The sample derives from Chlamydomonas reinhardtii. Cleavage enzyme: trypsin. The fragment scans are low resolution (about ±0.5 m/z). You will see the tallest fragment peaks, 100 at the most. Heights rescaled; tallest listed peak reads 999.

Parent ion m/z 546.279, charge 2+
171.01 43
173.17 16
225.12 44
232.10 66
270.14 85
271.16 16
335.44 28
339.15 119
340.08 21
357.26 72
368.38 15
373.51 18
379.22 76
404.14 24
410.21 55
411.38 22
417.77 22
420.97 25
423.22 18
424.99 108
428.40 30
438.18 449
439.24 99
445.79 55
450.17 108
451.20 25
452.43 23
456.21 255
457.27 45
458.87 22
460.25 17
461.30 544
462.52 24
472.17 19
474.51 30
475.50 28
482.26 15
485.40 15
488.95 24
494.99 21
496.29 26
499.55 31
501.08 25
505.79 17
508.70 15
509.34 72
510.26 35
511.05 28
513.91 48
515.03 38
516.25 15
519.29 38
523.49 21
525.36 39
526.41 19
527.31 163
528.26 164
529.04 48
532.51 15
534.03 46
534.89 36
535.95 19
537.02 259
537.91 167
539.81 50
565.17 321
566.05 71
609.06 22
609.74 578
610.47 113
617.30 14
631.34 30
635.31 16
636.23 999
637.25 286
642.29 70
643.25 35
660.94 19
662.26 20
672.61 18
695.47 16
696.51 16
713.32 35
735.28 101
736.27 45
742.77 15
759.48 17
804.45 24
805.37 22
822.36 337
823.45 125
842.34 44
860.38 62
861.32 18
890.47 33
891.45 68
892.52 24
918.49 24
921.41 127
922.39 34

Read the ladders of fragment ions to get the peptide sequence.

The precursor ion at m/z 546.279 carries charge 2+, so its neutral mass is 1090.543 Da.

y ladder (C-terminus first), start = water + proton (19.018):
y2 232.10: +213.08 = a gap that could be G + R, or N + V
y3 379.22: +147.12 = perhaps F, or M(+15.99)
y4 450.17: +70.95 = A
y5 565.17: +115.00 = D
y6 636.23: +71.06 = A
y7 735.28: +99.05 = V
y8 822.36: +87.08 = S
y9 921.41: +99.05 = V
From the final y ion to the full peptide (MH+): 170.14 = a gap that could be A + V, or G + L/I

b ladder from the N-terminus, baseline proton = 1.007:
b2 171.01: +170.00 = a gap that could be A + V, or G + L/I
b3 270.14: +99.13 = V
b4 357.26: +87.12 = S
b5 456.21: +98.95 = V
b6 527.31: +71.10 = A
b7 642.29: +114.98 = D
b8 713.32: +71.03 = A
b9 860.38: +147.06 = perhaps F, or M(+15.99)
The gap from the last b ion to the whole peptide (MH+, less water) is 213.16, which corresponds to a gap that could be G + R, or N + V

The steps fix (170.00 Da)VSVADA(147.06 Da)(213.08 Da), where a mass stands for residues that they leave open.

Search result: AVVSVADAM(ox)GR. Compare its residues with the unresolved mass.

- AV: calculated 170.106, observed 170.00
- M(ox): calculated 147.035, observed 147.06
- GR: calculated 213.123, observed 213.08
Total: 1090.544 Da calculated, 1090.543 Da from the precursor.

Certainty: very strong, 99%
Peak annotations: 636.23 y6+, 461.30 y9++, 438.18 b5-H2O+, 822.36 y8+, 565.17 y5+, 637.25 y6+ 13C, 537.02 precursor-H2O++, 456.21 b5+, 527.31 b6+, 921.41 y9+, 823.45 y8+ 13C, 339.15 b4-H2O+, 450.17 y4+, 735.28 y7+, 439.24 b5-H2O+ 13C, 270.14 b3+, 379.22 y3+, 509.34 b6-H2O+, 357.26 b4+, 566.05 y5+ 13C, 642.29 b7+, 232.10 y2+, 860.38 b9+, 736.27 y7+ 13C, 457.27 b5+ 13C, 842.34 b9-H2O+, 171.01 b2+, 643.25 b7+ 13C, 713.32 b8+, 922.39 y9+ 13C, 451.20 y4+ 13C, 861.32 b9+ 13C